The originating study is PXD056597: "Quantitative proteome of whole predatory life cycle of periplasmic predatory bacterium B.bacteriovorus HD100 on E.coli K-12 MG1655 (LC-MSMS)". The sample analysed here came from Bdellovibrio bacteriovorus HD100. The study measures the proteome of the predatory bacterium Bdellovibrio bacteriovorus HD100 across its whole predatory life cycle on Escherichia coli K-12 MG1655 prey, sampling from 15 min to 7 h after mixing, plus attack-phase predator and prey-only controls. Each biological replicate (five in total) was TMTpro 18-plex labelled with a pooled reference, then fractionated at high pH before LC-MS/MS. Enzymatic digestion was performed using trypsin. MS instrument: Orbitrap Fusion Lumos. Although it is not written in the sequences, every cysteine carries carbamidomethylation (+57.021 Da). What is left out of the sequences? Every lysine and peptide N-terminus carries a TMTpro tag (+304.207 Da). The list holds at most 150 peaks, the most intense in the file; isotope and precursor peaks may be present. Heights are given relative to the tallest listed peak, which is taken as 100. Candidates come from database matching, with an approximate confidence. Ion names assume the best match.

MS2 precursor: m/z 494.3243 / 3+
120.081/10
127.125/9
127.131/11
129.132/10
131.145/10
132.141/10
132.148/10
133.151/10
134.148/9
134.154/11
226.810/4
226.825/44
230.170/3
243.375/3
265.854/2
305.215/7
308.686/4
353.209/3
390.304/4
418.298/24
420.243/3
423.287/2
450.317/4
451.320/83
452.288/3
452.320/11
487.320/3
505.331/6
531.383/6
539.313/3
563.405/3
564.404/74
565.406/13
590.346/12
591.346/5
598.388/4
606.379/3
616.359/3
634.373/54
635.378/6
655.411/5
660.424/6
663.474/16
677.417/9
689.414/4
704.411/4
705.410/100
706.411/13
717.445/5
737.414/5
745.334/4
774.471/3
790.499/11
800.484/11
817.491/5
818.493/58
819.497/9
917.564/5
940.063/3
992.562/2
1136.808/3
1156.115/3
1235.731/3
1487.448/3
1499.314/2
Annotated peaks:
  451.320 y1 +K
  564.404 y2 +L
  663.474 y3 +V
  418.298 b1 +I
  505.331 b2 +S
  634.373 b3 +E
  705.410 b4 +A
  818.493 b5 +L
  917.564 b6 +V
  487.320 b2-H2O
  616.359 b3-H2O
  800.484 b5-H2O
  390.304 a1
  606.379 a3
  677.417 a4
  790.499 a5
  305.215 whole tag
  127.125 tag reporter
  127.131 tag reporter
  129.132 tag reporter
  131.145 tag reporter
  132.141 tag reporter
  132.148 tag reporter
  133.151 tag reporter
  134.148 tag reporter
  134.154 tag reporter
  452.320 y1 13C
  565.406 y2 13C
  635.378 b3 13C
  706.411 b4 13C
  819.497 b5 13C
Rank 1: ISEALVLK
Match confidence: very high
Elemental formula: C56[13C]14H123N11[15N]4O18; Calculated mass: 1479.9522 Da; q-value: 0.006; Protein: Putative dehydrogenase (Bd3161, Q6MIJ5); Residues: 275-282; Organism: Bdellovibrio bacteriovorus; Precursor neutral mass: 1479.951 Da; Order not fixed by the main ion series: none